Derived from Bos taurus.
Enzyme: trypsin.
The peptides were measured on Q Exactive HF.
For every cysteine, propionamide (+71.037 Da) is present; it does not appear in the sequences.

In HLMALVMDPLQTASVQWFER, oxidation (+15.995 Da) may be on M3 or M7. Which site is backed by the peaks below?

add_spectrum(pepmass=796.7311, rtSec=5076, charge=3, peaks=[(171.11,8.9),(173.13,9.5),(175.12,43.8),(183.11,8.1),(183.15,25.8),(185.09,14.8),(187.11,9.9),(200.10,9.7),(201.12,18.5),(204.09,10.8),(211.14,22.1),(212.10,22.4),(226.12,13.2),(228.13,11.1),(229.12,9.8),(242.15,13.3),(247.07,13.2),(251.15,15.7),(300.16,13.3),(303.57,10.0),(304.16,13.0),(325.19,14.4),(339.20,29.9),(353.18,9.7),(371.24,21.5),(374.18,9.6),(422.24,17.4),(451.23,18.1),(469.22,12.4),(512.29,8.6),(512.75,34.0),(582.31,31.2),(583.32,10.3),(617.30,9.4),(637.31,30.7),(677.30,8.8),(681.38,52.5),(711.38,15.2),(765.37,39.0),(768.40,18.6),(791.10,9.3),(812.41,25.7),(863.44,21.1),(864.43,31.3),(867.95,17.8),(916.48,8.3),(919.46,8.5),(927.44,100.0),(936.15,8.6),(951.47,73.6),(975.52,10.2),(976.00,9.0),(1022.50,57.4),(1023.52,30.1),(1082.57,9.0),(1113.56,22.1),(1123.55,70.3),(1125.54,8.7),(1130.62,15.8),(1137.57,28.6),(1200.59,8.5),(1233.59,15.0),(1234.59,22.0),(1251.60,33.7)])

Checked against b4 at 469.22, b5 at 582.31 and b6 at 681.38: M3 fits, no fit for M7. The position is M3, as in HLM[Oxidation]ALVMDPLQTASVQWFER.

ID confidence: 0.99
Peak labels: 175.12 y1, 304.16 y2, 451.23 y3, 226.12 y3 2+, 637.31 y4, 765.37 y5, 864.43 y6, 951.47 y7, 1022.50 y8, 1123.55 y9, 1251.60 y10, 251.15 b2, 469.22 b4, 582.31 b5, 681.38 b6, 812.41 b7, 927.44 b8, 512.75 b9 2+, 1137.57 b10, 374.18 y5-H2O 2+, 1233.59 y10-H2O, 1234.59 y10-NH3, 617.30 y10-H2O 2+, 863.44 b8-CH4SO, 183.15 PL-CO internal, 187.11 SV internal, 211.14 PL internal, 228.13 VQ internal, 242.15 LQ internal, 247.07 MD internal, 339.20 PLQ internal